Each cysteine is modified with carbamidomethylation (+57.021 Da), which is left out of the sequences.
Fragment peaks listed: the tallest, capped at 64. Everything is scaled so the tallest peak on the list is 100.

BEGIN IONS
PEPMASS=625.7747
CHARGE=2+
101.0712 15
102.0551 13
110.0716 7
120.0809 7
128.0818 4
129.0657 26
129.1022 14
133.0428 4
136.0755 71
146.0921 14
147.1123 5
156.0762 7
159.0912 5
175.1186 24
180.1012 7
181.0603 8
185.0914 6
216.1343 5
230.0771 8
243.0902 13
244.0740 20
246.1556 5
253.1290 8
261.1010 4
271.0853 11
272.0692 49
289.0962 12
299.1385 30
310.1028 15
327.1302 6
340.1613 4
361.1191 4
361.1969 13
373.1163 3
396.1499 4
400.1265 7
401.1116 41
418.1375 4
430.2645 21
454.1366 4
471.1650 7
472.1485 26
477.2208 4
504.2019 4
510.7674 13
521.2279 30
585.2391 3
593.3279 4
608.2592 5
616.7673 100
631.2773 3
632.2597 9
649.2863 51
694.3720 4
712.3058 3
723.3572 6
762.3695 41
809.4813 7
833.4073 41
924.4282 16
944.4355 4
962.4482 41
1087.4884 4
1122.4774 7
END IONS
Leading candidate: QCEALQCWR (prob. 99%)
Molecular formula: C51H79N17O16S2; Calculated mass: 1249.5332 Da; Mass error: +1.3 ppm; Explained intensity: 60%; Cleavages seen: 8 of 8; Protein: Neurogenic locus notch homolog protein 3 (NOTCH3, Q9UM47); Residues: 1427-1435; Organism: Homo sapiens; Neutral mass: 1249.535 Da; Order not fixed by the main ion series: none
Peak annotations:
a1: 101.07
imm. E: 102.06
imm. C(cam): 133.04
imm. W: 159.09
y1: 175.12
a2: 261.10
b2-18: 271.09
b2-17: 272.07
b2: 289.10
int(CEA): 361.12
y2: 361.20
b3-18: 400.13
b3-17: 401.11
b3: 418.14
b4-18: 471.17
b4-17: 472.15
y3-17: 504.20
y3: 521.23
parent-18^2: 616.77
y4-18: 631.28
y4-17: 632.26
y4: 649.29
b6-18: 712.31
y5: 762.37
y6: 833.41
y7-18: 944.44
y7: 962.45
y8: 1122.48

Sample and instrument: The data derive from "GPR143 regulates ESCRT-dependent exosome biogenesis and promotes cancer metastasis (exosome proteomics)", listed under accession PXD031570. Biological source: Homo sapiens. Conditions of this sample: strain: MCF7; material: exosomes. Which instrument? Q Exactive.